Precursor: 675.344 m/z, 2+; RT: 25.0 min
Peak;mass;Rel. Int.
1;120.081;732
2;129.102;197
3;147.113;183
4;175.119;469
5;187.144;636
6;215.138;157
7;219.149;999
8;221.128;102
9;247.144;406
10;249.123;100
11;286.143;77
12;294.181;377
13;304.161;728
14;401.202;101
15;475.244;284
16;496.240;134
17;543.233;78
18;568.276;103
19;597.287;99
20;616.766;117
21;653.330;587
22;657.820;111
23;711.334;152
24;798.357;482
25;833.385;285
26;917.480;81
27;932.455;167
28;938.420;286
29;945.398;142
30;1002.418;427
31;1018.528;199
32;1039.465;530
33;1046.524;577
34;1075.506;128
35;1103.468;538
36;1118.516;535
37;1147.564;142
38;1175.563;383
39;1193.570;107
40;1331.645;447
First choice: TLGEVFNREER
Probability: 99%
Elemental formula: C57H92N18O20
Share of listed intensity explained: 45%
Bonds covered: 5 of 10
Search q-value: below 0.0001
From protein: Uncharacterized protein (SMACR_01267, A0A8S9A063)
Residues: 314-324
Measured neutral mass: 1348.673 Da
Order not fixed by the main ion series: T1-L2, G3-E4, V5-R8
Fragment matches:
120.08: imm F
304.16: y2
187.14: a2
1046.52: b9
1118.52: y9-NH3
175.12: y1
1175.56: b10
833.39: y6-NH3
475.24: y7++
1018.53: a9
932.46: y7-NH3
215.14: b2
1147.56: a10
568.28: y9++
401.20: b4
917.48: b8
Likely also present: VFTGM[Oxidation]SNTSDFK (2+, m/z 675.31): y1 147.11, b2 247.14, y2 294.18, y4 496.24, y5 597.29, y6 711.33, y7 798.36, y8 945.40, y9 1002.42, y10 1103.47

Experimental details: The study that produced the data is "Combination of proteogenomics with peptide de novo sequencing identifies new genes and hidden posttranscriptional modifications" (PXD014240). Species sampled: Sordaria macrospora. Sample conditions: strain: R19027 (wild type); genotype: wild type; genome: PRJNA391581; material: mycelium; time: 7 days; medium: BMM liquid medium; method: trypsin digestion, pH 8. enzyme=trypsin.